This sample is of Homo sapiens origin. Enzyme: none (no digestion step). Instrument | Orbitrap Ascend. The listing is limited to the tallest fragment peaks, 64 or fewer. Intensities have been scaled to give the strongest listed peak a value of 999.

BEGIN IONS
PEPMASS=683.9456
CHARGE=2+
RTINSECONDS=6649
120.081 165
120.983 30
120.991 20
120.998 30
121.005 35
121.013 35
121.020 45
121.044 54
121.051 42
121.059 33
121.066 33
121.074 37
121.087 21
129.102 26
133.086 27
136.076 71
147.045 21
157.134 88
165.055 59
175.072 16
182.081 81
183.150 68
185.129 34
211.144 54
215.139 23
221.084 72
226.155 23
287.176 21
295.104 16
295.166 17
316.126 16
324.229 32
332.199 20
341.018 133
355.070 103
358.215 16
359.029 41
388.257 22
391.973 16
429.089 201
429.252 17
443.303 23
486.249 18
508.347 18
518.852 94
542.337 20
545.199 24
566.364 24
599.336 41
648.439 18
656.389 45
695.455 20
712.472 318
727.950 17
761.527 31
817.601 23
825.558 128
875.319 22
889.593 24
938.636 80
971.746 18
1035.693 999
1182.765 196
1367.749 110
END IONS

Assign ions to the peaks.
1035.693 y9, 712.472 y6, 1182.765 y10, 120.081 imm F, 825.558 y7, 157.134 a2, 938.636 y8, 183.150 PL-CO internal, 211.144 PL internal, 185.129 b2, 324.229 PLL internal, 129.102 y1-H2O, 566.364 PKVLQ internal, 226.155 PK internal, 388.257 y3, 542.337 b5, 332.199 b3, 695.455 y6-NH3, 429.252 b4, 358.215 LFP internal

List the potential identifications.
ALFPLLPKVLQK 99%

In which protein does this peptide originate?
E3 SUMO-protein ligase ZBED1 (ZBED1, O96006), residues 596 to 607.

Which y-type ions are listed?
y3, y6, y7, y8, y9 and y10.